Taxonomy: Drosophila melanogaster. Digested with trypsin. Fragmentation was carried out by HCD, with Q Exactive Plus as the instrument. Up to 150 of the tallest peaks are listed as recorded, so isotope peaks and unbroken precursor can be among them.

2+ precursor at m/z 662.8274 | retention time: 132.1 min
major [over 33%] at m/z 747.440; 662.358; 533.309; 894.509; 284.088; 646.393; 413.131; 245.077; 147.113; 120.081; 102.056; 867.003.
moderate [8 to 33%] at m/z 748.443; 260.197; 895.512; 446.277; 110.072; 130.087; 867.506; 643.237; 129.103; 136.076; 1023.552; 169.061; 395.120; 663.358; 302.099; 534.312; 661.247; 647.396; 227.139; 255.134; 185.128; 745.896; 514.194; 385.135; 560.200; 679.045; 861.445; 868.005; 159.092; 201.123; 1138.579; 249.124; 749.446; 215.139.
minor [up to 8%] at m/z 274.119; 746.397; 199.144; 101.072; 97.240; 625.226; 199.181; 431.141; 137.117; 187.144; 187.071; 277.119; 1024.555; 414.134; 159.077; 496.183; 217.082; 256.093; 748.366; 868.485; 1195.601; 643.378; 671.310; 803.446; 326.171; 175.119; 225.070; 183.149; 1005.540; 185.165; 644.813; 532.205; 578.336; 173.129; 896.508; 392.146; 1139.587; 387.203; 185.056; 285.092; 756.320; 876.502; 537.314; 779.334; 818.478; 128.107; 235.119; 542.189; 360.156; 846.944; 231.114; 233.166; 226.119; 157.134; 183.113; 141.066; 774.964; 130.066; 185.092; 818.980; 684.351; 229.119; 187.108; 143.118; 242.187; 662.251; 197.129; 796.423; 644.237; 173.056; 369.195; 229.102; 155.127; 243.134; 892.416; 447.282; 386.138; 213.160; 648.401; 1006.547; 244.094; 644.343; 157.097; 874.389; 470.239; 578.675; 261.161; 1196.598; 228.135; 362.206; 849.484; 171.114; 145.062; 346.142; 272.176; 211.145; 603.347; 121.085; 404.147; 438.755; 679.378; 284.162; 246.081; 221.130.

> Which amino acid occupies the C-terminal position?
Lysine (K)

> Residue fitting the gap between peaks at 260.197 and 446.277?
The separation is 186.080, consistent with tryptophan (W) at residue mass 186.079.

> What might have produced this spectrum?
EGDEFTLSWLK
How sure: 99%
Could also be: none found

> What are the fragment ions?
147.113 = y1 | 260.197 = y2 | 446.277 = y3 | 533.309 = y4 | 646.393 = y5 | 747.440 = y6 | 894.509 = y7 | 1023.552 = y8 | 1138.579 = y9 | 1195.601 = y10 | 187.071 = b2 | 302.099 = b3 | 431.141 = b4 | 129.103 = y1-H2O | 130.087 = y1-NH3 | 242.187 = y2-H2O | 876.502 = y7-H2O | 438.755 = y7-H2O^2+ | 1005.540 = y8-H2O | 169.061 = b2-H2O | 284.088 = b3-H2O | 413.131 = b4-H2O | 560.200 = b5-H2O | 102.056 = a1 | 159.077 = a2 | 145.062 = internal GD-CO | 173.056 = internal GD | 173.129 = internal LS-CO | 183.113 = internal LS-H2O | 187.144 = internal TL-CO | 197.129 = internal TL-H2O | 201.123 = internal LS | 215.139 = internal TL | 217.082 = internal DE-CO | 221.130 = internal FT-CO | 231.114 = internal FT-H2O | 245.077 = internal DE | 249.124 = internal FT | 274.119 = internal SW | 277.119 = internal EF | 362.206 = internal FTL | 369.195 = internal LSW-H2O | 387.203 = internal LSW | 392.146 = internal DEF | 120.081 = imm F | 159.092 = imm W | 121.085 = imm F isotope | 246.081 = internal DE isotope | 285.092 = b3-H2O isotope | 414.134 = b4-H2O isotope | 447.282 = y3 isotope | 534.312 = y4 isotope | 647.396 = y5 isotope | 648.401 = y5 2nd isotope | 748.443 = y6 isotope | 749.446 = y6 2nd isotope | 895.512 = y7 isotope | 896.508 = y7 2nd isotope | 1006.547 = y8-H2O isotope | 1024.555 = y8 isotope | 1139.587 = y9 isotope | 1196.598 = y10 isotope

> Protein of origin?
Xaa-Pro aminopeptidase ApepP (ApepP, Q9VJG0), residues 597 to 607.

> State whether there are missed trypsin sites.
No, none.